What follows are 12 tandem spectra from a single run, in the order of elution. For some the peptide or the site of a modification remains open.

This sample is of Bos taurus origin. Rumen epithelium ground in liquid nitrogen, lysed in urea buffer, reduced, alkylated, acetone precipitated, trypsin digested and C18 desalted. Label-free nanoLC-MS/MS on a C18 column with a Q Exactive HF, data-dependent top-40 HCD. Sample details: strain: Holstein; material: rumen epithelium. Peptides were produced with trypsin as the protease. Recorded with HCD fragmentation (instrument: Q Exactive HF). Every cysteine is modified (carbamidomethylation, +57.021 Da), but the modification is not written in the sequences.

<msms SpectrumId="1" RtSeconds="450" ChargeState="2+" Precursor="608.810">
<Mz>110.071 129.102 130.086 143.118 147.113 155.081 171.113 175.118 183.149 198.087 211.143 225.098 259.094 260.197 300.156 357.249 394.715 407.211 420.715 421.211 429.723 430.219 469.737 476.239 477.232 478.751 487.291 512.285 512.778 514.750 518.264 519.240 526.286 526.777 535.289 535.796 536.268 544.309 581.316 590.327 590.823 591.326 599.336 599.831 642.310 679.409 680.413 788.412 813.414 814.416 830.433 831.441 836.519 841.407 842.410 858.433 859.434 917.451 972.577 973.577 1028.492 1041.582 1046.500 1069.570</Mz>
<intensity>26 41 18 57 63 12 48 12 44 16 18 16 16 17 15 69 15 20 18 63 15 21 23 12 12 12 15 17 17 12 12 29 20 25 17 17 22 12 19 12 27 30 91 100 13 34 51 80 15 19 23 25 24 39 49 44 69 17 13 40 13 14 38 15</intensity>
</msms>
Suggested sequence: AVEEPSKAEEK (99%)
Peak assignments: 147.113 y(1); 476.239 y(4); 788.412 y(7); 394.715 y(7)²⁺; 917.451 y(8); 1046.500 y(9); 171.113 b(2); 300.156 b(3); 129.102 y(1)-H2O; 130.086 y(1)-NH3; 1028.492 y(9)-H2O; 514.750 y(9)-H2O²⁺; 143.118 a(2); 642.310 int PSKAEE

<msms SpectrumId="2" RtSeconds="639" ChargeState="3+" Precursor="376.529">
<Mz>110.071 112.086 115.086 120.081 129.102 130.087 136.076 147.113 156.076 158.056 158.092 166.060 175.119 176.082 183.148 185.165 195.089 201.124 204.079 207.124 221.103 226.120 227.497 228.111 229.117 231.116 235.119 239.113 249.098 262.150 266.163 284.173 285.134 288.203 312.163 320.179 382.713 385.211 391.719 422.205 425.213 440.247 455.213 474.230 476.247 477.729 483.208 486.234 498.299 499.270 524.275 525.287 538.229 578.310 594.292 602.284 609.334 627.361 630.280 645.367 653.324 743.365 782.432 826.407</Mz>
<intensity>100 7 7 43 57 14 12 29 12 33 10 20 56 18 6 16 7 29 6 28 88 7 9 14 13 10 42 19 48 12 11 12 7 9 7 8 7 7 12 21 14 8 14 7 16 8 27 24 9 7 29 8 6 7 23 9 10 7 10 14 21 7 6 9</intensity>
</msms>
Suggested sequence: [-17.0265]-QHPHFLTHK (99%)
Peak assignments: 147.113 y(1); 284.173 y(2); 498.299 y(4); 645.367 y(5); 782.432 y(6); 391.719 y(6)²⁺; 440.247 y(7)²⁺; 249.098 b(2); 483.208 b(4); 630.280 b(5); 743.365 b(6); 129.102 y(1)-H2O; 130.087 y(1)-NH3; 266.163 y(2)-H2O; 627.361 y(5)-H2O; 382.713 y(6)-H2O²⁺; 826.407 b(7)-H2O; 221.103 a(2); 455.213 a(4); 602.284 a(5); 499.270 int HFLT; 110.071 Imm-H; 120.081 Imm-F

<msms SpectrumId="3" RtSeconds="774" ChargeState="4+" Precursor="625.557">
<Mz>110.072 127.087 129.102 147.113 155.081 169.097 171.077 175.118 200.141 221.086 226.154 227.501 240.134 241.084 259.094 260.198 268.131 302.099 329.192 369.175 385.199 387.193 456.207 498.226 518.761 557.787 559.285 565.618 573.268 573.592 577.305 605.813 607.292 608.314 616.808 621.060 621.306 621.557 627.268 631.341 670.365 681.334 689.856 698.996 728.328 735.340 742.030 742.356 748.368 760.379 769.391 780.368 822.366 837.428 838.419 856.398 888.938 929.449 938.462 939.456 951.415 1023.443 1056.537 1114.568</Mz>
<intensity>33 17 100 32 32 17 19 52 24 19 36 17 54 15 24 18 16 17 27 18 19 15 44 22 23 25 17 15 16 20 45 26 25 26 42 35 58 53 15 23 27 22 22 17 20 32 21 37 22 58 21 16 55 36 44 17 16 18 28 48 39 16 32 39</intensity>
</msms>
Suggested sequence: EKEEEEEEKPKPGSIEENQLK (90%)
Peak assignments: 147.113 y(1); 260.198 y(2); 631.341 y(5); 760.379 y(6); 1114.568 y(10); 557.787 y(10)²⁺; 670.365 y(12)²⁺; 387.193 b(3); 129.102 y(1)-H2O; 240.134 b(2)-H2O; 369.175 b(3)-H2O; 498.226 b(4)-H2O; 627.268 b(5)-H2O; 621.060 parent-H2O⁴⁺; 621.306 parent-NH3⁴⁺; 621.557 parent-NH3⁴⁺ iso1

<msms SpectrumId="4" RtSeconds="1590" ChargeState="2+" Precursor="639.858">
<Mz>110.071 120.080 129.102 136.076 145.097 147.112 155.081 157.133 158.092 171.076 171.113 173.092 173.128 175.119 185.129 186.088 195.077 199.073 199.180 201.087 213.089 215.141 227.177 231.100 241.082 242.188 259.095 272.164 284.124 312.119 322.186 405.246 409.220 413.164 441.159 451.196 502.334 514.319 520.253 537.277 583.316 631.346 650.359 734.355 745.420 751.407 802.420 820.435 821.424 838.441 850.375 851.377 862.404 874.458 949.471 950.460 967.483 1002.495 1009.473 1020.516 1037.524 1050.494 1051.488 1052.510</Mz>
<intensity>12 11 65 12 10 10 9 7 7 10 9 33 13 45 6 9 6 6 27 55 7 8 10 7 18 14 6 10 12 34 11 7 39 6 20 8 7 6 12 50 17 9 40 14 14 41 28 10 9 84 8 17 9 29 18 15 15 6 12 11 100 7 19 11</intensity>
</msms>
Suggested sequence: LKYENELTLR (99%)
Peak assignments: 175.119 y(1); 502.334 y(4); 745.420 y(6); 874.458 y(7); 1037.524 y(8); 583.316 y(9)²⁺; 242.188 b(2); 405.246 b(3); 158.092 y(1)-NH3; 1020.516 y(8)-NH3; 631.346 parent-NH3²⁺; 136.076 Imm-Y

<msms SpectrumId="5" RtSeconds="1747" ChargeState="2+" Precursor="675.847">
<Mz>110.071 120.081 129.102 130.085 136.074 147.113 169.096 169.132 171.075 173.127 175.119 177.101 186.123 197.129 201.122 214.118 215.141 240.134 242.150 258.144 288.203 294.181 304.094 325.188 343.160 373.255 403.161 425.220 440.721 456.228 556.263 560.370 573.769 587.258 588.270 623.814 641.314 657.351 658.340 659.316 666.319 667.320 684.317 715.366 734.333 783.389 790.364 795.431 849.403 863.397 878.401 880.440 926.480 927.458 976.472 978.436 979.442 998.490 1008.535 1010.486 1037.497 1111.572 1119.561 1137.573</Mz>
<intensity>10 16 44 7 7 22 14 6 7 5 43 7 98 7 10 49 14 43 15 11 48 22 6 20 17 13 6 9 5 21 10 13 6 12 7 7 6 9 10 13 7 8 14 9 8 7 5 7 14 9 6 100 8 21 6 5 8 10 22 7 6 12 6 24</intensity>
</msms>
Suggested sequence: NVEKPVQMMFK (99%)
Peak assignments: 147.113 y(1); 294.181 y(2); 425.220 y(3); 556.263 y(4); 684.317 y(5); 783.389 y(6); 880.440 y(7); 440.721 y(7)²⁺; 1008.535 y(8); 1137.573 y(9); 214.118 b(2); 343.160 b(3); 795.431 b(7); 926.480 b(8); 129.102 y(1)-H2O; 130.085 y(1)-NH3; 1119.561 y(9)-H2O; 325.188 b(6)-H2O²⁺; 186.123 a(2); 169.132 int PV-CO; 197.129 int PV; 240.134 int EK-H2O; 258.144 int EK; 456.228 int PVQM; 734.333 int PVQMMF; 120.081 Imm-F

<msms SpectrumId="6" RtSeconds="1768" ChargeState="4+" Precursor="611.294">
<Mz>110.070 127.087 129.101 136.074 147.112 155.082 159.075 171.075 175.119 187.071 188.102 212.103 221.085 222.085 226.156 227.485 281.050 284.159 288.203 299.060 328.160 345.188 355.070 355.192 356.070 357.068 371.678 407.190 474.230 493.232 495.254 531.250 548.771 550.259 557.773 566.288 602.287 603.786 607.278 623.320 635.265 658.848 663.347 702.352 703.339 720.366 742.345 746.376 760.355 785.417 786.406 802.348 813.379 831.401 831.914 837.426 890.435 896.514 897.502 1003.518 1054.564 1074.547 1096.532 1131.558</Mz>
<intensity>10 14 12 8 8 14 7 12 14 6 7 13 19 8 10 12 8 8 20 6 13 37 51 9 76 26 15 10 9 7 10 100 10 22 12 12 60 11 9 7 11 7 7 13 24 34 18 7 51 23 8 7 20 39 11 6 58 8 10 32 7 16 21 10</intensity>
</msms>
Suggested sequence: RGDYFYHSENPKYPEVGDLR (90%)
Peak assignments: 175.119 y(1); 288.203 y(2); 785.417 y(7); 802.348 b(6); 635.265 b(10)²⁺; 110.070 Imm-H; 136.074 Imm-Y

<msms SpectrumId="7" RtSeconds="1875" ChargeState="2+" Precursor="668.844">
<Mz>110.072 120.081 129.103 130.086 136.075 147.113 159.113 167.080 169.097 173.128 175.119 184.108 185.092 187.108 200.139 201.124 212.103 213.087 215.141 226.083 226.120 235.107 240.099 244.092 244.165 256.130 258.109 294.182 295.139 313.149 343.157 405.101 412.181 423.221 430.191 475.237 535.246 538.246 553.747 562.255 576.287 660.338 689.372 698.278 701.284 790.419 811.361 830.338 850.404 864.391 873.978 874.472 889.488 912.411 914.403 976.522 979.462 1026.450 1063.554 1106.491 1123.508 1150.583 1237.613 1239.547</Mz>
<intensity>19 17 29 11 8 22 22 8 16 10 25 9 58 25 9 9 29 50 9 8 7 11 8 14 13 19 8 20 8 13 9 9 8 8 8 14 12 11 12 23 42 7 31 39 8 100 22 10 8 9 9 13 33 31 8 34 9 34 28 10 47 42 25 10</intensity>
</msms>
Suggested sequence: VSSSSVTITWNR (99%)
Peak assignments: 175.119 y(1); 475.237 y(3); 576.287 y(4); 689.372 y(5); 790.419 y(6); 889.488 y(7); 976.522 y(8); 1063.554 y(9); 1150.583 y(10); 1237.613 y(11); 187.108 b(2); 169.097 b(2)-H2O; 256.130 b(3)-H2O; 343.157 b(4)-H2O; 430.191 b(5)-H2O; 159.113 a(2); 660.338 parent-NH3²⁺

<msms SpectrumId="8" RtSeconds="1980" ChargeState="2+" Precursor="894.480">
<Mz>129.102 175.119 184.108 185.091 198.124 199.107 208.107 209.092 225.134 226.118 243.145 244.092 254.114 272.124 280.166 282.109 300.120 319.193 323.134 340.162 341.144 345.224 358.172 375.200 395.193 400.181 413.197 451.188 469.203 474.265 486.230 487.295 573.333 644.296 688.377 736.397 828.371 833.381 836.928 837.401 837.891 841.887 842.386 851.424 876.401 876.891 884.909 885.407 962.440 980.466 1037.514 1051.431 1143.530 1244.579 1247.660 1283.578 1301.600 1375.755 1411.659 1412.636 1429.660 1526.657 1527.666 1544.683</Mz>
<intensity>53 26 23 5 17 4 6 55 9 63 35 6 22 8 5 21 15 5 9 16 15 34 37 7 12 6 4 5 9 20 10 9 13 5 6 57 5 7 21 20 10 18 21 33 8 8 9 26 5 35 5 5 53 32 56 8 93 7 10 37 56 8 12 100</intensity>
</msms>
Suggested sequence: DPSLKPLSVSYNPATAK (90%)
Peak assignments: 319.193 y(3); 487.295 y(5); 851.424 y(8); 1037.514 y(10); 1247.660 y(12); 1375.755 y(13); 688.377 y(13)²⁺; 300.120 b(3); 413.197 b(4); 129.102 y(1)-H2O; 736.397 y(14)-NH3²⁺; 282.109 b(3)-H2O; 395.193 b(4)-H2O; 185.091 a(2); 272.124 a(3)

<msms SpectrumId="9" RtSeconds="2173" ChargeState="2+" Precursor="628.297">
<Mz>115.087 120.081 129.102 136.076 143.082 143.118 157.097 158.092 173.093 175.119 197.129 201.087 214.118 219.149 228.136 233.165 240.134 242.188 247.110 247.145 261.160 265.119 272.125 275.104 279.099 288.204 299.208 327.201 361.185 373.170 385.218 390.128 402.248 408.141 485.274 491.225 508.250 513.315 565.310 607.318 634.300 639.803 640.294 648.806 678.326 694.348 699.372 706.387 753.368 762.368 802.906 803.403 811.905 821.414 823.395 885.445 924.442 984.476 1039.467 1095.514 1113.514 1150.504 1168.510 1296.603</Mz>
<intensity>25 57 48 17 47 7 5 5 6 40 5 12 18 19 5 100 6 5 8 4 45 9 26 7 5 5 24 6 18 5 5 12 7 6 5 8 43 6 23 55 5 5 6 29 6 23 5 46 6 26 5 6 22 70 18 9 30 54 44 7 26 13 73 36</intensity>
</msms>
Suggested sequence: AAEYDVVFGER (99%)
Peak assignments: 175.119 y(1); 361.185 y(3); 508.250 y(4); 607.318 y(5); 706.387 y(6); 821.414 y(7); 984.476 y(8); 1113.514 y(9); 143.082 b(2); 272.125 b(3); 158.092 y(1)-NH3; 491.225 y(4)-NH3; 803.403 y(7)-H2O; 1095.514 y(9)-H2O; 115.087 a(2); 173.093 int AE-CO; 201.087 int AE; 219.149 int VF-CO; 247.145 int VF; 279.099 int YD; 390.128 int EYD-H2O; 408.141 int EYD; 120.081 Imm-F; 136.076 Imm-Y

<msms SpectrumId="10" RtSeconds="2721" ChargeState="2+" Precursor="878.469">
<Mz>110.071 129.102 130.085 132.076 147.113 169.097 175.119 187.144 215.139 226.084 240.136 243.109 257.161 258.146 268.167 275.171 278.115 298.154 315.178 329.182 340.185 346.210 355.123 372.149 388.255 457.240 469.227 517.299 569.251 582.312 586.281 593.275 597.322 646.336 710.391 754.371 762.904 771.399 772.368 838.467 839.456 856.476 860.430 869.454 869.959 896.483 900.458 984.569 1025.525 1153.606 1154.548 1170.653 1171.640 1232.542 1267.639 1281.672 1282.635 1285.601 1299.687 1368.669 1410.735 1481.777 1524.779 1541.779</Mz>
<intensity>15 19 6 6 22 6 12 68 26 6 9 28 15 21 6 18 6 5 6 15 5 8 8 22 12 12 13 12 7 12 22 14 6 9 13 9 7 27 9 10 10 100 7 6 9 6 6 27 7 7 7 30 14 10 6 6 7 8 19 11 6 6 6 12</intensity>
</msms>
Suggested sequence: QVTQEEGQQLARQLK (70%) / QVTQEEGQQLARLQK (20%)
The peaks leave doubt about the order of one residue pair.
Peak assignments, assuming the first: 147.113 y(1); 388.255 y(3); 1170.653 y(10); 1299.687 y(11); 329.182 b(3); 457.240 b(4); 586.281 b(5); 1368.669 b(12); 129.102 y(1)-H2O; 130.085 y(1)-NH3; 1281.672 y(11)-H2O; 1410.735 y(12)-NH3; 569.251 b(5)-NH3; 869.454 parent-H2O²⁺; 869.959 parent-NH3²⁺

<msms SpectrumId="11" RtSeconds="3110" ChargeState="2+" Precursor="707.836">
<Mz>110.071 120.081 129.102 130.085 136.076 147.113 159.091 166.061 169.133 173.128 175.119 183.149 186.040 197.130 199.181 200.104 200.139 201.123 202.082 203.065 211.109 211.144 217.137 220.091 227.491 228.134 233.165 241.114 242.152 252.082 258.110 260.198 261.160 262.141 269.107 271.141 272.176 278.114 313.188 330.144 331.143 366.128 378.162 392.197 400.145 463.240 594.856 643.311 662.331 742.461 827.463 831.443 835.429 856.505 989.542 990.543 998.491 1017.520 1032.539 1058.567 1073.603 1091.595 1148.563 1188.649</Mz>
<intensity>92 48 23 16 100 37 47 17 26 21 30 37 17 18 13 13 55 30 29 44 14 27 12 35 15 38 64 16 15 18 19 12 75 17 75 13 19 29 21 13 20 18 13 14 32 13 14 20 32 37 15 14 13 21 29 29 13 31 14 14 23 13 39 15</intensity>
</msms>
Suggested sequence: LFMAQALQEYNS (90%)
Peak assignments: 220.091 y(2); 261.160 b(2); 392.197 b(3); 463.240 b(4); 662.331 b(6); 202.082 y(2)-H2O; 203.065 y(2)-NH3; 366.128 y(3)-NH3; 233.165 a(2); 271.141 int AQA; 313.188 int QAL; 331.143 int MAQ; 120.081 Imm-F; 136.076 Imm-Y
Likely interfering peptide: MHMWVEDILDK, charge 2, m/z 708.83; its peaks: 147.113 y(1); 262.141 y(2); 269.107 b(2); 400.145 b(3); 831.443 y(7); 1017.520 y(8); 1148.563 y(9)

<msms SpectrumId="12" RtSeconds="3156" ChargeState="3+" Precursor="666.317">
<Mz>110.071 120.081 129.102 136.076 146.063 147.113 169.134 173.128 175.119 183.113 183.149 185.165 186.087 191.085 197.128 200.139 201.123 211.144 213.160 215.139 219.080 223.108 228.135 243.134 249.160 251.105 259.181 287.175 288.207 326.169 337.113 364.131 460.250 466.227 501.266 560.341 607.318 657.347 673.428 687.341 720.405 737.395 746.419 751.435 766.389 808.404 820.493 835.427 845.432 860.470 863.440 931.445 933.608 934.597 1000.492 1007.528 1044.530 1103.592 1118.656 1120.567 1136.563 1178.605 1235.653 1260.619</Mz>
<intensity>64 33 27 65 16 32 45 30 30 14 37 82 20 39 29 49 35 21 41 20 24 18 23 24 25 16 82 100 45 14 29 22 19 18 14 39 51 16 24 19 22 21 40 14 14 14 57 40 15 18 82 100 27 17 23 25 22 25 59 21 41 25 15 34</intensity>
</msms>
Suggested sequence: MSYLELMEHPFFTSHK (90%)
Peak assignments: 147.113 y(1); 766.389 y(6); 863.440 y(7); 1000.492 y(8); 687.341 y(11)²⁺; 808.404 y(13)²⁺; 219.080 b(2); 129.102 y(1)-H2O; 845.432 y(7)-H2O; 364.131 b(3)-H2O; 191.085 a(2); 110.071 Imm-H; 120.081 Imm-F; 136.076 Imm-Y
Likely interfering peptide: ASTVGAHLPASGLDIFGDLR, charge 3, m/z 666.36; its peaks: 175.119 y(1); 460.250 y(4); 607.318 y(5); 720.405 y(6); 737.395 b(8); 835.427 y(7)